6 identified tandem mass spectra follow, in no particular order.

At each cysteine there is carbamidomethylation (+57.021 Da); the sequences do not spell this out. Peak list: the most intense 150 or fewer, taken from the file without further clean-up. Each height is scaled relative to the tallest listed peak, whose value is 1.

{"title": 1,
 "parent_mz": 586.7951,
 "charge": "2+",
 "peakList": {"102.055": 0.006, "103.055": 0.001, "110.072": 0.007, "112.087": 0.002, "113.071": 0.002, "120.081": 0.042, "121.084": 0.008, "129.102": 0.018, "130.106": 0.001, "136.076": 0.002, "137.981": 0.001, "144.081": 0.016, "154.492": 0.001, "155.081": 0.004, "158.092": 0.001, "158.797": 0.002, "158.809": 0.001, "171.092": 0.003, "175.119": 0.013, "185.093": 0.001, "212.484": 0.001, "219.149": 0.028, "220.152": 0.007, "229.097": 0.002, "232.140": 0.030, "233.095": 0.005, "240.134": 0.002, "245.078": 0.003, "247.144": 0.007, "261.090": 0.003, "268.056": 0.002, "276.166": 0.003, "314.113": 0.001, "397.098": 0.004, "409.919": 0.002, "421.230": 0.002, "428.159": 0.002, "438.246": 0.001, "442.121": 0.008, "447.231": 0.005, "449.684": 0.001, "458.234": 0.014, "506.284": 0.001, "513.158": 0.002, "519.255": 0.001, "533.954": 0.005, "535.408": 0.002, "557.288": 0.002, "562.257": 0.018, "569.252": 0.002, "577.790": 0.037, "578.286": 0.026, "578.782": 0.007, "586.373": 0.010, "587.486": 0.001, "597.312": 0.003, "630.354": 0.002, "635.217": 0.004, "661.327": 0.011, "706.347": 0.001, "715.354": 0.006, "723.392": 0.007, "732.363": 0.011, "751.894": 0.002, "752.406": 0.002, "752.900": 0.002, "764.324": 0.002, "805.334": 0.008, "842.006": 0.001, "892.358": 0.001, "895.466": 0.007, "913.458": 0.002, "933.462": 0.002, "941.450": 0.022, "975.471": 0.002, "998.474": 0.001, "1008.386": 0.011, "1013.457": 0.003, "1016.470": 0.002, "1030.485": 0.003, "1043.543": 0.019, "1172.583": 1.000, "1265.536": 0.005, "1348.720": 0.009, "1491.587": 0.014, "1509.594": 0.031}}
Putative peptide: EMANLRPEGR
ID confidence: 0.85
Competing matches: nothing close
Source protein: Rab3 GTPase-activating protein catalytic subunit (RAB3GAP1, Q15042); Protein's organism: Homo sapiens
Peak assignments:
ion	m/z
a1+	102.055
imm. R-NH3	112.087
y1-NH3+	158.092
y1+	175.119
y2+	232.140
a2+	233.095
b2+	261.090
b3-H2O+	314.113
b4-H2O+	428.159
y4+	458.234
parent-H2O++	577.790
y5-NH3+	597.312
b6+	715.354
y8-NH3+	895.466
a8+	913.458
b8+	941.450
b9+	998.474
y9+	1043.543
parent+	1172.583

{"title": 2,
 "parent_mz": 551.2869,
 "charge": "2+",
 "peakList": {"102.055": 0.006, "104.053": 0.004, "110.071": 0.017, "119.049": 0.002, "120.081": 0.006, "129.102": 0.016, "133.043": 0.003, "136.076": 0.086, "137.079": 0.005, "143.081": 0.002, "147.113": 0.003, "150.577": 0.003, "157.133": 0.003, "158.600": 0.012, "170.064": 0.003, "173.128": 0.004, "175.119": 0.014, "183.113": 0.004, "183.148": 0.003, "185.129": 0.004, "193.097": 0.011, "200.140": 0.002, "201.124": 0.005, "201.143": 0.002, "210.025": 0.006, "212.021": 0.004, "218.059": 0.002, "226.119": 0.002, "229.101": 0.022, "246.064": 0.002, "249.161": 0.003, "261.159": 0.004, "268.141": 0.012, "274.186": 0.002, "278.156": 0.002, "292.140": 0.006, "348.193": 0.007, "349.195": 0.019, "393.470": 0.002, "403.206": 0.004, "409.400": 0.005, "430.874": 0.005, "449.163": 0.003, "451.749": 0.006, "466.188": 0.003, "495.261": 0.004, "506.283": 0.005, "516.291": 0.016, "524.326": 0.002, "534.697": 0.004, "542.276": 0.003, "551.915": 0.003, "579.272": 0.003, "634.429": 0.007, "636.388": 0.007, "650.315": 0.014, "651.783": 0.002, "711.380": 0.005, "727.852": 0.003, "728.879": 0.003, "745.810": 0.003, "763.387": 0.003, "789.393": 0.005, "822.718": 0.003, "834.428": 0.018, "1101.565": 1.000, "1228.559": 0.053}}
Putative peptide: [Gln->pyro-Glu]-QRALAIMCR
ID confidence: 0.90
Competing matches: nothing close
Source protein: Poly(U)-binding-splicing factor PUF60 (PUF60, Q9UHX1); Protein's organism: Homo sapiens
Peak assignments:
ion	m/z
imm. M	104.053
imm. C(cam)	133.043
y1+	175.119
b2+	268.141
y3-NH3+	449.163
y3+	466.188
parent-H2O++	542.276
y4+	579.272
b6+	636.388
y5+	650.315
y6+	763.387
y7+	834.428
parent+	1101.565

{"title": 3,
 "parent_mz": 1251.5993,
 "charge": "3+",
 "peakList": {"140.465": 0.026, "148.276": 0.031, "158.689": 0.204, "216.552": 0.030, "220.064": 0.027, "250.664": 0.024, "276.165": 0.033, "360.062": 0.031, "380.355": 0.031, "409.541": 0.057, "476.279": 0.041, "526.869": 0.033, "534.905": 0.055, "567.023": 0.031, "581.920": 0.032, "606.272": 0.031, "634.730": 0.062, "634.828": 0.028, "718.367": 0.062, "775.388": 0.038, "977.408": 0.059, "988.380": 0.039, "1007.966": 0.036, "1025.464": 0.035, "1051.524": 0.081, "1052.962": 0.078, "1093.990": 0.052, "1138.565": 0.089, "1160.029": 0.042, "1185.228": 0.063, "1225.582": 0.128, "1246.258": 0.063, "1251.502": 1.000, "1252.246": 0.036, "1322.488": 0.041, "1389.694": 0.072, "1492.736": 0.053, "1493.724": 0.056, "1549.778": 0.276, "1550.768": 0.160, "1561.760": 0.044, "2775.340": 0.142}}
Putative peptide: TVLCGTCGQPADKASASGSGAQVGGPISSGSSASSVTVTR
ID confidence: 0.90
Competing matches: nothing close
Source protein: Prelamin-A/C (LMNA, P02545); Protein's organism: Homo sapiens
Peak assignments:
ion	m/z
y2+	276.165
y4+	476.279
y15++	718.367
y17++	775.388
b9+	977.408
y11+	1051.524
b22++	1052.962
b23-NH3++	1093.990
y12+	1138.565
y13+	1225.582
y16+	1492.736
y17+	1549.778
y17+ isotope	1550.768

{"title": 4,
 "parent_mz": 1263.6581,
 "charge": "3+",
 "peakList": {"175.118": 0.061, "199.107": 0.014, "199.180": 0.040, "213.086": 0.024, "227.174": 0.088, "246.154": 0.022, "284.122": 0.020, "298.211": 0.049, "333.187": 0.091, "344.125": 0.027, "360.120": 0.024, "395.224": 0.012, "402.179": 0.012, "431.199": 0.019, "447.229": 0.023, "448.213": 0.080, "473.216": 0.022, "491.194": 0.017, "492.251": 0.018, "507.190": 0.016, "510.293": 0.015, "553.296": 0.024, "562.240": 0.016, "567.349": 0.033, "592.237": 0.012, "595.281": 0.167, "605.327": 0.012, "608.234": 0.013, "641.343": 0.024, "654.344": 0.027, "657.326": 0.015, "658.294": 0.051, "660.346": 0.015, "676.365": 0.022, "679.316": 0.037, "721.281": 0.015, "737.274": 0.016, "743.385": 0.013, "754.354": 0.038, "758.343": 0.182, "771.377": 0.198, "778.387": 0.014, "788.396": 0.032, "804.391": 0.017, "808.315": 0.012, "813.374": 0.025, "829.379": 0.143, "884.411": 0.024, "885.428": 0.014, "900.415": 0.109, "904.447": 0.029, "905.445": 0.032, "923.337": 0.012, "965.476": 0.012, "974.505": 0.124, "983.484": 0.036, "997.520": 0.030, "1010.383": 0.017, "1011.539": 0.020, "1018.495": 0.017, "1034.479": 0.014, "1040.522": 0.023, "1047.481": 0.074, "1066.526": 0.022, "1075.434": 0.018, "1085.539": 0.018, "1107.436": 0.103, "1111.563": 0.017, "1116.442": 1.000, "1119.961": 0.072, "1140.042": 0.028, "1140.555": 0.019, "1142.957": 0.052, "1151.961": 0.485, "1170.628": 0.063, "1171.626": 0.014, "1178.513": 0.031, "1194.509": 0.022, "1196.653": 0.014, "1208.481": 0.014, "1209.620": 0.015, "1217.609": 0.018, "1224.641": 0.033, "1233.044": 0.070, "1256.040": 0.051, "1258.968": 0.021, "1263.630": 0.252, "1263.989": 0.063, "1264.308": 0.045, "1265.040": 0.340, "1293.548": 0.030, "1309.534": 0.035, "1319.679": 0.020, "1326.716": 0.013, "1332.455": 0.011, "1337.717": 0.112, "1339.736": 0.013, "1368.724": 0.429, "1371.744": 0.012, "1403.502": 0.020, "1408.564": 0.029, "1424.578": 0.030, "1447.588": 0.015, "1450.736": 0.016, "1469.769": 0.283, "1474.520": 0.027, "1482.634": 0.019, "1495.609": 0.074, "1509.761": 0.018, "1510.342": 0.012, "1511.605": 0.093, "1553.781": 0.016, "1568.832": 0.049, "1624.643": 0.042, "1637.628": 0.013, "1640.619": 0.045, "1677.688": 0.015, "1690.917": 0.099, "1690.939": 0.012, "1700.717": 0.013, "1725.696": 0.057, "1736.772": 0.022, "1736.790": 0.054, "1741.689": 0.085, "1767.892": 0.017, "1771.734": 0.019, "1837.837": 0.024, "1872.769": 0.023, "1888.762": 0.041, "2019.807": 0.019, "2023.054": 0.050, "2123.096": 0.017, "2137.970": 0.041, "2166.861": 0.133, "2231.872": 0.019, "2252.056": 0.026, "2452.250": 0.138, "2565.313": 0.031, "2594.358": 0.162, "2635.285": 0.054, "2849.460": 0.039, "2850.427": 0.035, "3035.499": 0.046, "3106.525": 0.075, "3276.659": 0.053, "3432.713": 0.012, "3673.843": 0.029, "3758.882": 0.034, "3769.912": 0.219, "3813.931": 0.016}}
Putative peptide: AMQAAGQIPATALLPTMTPDGLAVTPTPVPVVGSQMTR
ID confidence: 0.90
Competing matches: nothing close
Source protein: Splicing factor U2AF 65 kDa subunit (U2AF2, P26368); Protein's organism: Homo sapiens
Peak assignments:
ion	m/z
y1+	175.118
internal ALL	298.211
b4+	402.179
b5+	473.216
internal PDGLAV	553.296
internal PATALL	567.349
b7+	658.294
y6+	679.316
a8+	743.385
b8-NH3+	754.354
b8+	771.377
y7+	778.387
y9+	974.505
y20++	1011.539
b11+	1040.522
y11+	1170.628
y11+ isotope	1171.626
b13+	1224.641
b14+	1337.717
y13+	1368.724
y14+	1469.769
y15+	1568.832
b18+	1767.892
y21+	2123.096
y24+	2452.250
y25+	2565.313

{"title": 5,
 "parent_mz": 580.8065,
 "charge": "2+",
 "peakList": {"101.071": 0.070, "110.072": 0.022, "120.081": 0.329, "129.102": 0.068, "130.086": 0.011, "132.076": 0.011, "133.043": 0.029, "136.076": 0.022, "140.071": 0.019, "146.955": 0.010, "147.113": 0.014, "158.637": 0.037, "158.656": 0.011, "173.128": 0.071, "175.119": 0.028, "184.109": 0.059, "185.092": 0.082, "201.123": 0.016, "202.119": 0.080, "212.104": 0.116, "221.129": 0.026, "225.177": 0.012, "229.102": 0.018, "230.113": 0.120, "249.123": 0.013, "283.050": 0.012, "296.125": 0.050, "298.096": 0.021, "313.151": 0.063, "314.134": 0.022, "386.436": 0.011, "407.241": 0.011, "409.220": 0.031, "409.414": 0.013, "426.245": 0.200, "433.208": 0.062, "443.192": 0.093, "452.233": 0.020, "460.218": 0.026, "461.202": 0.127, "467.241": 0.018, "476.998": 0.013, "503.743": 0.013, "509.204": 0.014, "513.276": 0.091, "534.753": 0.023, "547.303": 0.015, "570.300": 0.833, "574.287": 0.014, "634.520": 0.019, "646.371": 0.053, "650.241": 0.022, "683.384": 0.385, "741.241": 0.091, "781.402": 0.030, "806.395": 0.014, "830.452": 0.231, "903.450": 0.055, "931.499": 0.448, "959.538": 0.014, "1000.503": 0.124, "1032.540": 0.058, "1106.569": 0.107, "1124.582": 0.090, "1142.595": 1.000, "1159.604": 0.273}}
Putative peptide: QTTFLGSPGPR
ID confidence: 0.99
Competing matches: nothing close
Source protein: Oxysterol-binding protein-related protein 5 (OSBPL5, Q9H0X9); Protein's organism: Homo sapiens
Peak assignments:
ion	m/z
a1+	101.071
imm. F	120.081
y1+	175.119
internal SP	185.092
a2+	202.119
b2-H2O+	212.104
internal TF-CO	221.129
b2+	230.113
internal TF	249.123
b3-H2O+	313.151
b3-NH3+	314.134
y4-NH3+	409.220
y4+	426.245
b4-H2O+	460.218
b4-NH3+	461.202
y5+	513.276
y6+	570.300
b5-NH3+	574.287
y7+	683.384
y8+	830.452
y9+	931.499
y10+	1032.540

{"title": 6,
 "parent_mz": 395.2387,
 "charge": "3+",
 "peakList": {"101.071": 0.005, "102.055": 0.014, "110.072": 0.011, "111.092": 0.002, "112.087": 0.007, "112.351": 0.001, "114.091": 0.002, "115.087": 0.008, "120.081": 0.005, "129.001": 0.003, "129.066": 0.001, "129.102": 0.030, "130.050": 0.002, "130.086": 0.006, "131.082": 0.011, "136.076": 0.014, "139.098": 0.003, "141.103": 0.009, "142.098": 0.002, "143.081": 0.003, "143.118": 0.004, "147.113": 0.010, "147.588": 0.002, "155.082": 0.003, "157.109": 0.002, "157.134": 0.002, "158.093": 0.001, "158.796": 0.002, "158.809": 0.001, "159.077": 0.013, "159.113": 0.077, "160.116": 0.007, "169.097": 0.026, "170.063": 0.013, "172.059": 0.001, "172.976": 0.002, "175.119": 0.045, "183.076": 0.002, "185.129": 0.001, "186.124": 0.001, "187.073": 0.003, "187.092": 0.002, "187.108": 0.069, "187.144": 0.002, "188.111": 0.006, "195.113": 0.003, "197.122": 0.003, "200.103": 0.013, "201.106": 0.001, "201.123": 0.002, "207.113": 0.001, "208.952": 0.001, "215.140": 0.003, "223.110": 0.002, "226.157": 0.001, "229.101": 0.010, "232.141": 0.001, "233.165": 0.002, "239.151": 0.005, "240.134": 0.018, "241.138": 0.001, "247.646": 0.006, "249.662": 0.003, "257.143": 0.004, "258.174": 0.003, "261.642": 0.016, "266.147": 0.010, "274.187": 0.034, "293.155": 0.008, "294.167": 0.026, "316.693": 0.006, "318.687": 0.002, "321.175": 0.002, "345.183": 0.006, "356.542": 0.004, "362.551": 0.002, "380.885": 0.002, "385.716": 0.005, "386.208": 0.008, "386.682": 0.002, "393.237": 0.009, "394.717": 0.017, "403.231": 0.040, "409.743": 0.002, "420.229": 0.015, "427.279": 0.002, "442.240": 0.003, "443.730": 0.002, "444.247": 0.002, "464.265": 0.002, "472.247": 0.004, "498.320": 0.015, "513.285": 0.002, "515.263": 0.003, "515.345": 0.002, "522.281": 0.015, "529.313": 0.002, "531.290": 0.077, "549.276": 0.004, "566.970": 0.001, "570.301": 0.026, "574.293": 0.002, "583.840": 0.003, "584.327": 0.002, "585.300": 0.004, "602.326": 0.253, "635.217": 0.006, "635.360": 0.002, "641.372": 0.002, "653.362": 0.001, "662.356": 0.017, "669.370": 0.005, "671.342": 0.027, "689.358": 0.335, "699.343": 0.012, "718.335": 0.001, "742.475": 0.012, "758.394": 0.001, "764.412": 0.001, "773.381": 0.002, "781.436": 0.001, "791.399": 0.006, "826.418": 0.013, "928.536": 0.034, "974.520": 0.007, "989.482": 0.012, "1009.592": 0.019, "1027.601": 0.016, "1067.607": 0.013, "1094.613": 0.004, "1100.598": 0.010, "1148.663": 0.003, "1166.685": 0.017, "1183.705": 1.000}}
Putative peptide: VRGEAGVALRR
ID confidence: 0.90
Competing matches: nothing close
Source protein: Tripartite motif-containing protein 72 (TRIM72, Q6ZMU5); Protein's organism: Homo sapiens
Peak assignments:
ion	m/z
imm. E	102.055
imm. R-NH3	112.087
b2-NH3++	120.081
y1-H2O+	157.109
y1-NH3+	158.093
y1+	175.119
b2-NH3+	239.151
y4-NH3++	249.662
b5++	257.143
y4++	258.174
y3-NH3+	427.279
b4+	442.240
y4-NH3+	498.320
b5+	513.285
y4+	515.345
b6+	570.301
a7+	641.372
b7+	669.370
y7+	742.475
y9+	928.536
b10+	1009.592
y10-NH3+	1067.607
parent+	1183.705

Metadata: This sample is of Homo sapiens origin. Digest: trypsin. Tandem mass spectra were obtained on Q Exactive Plus. Charge deconvolution was applied to those fragments whose charge was readable.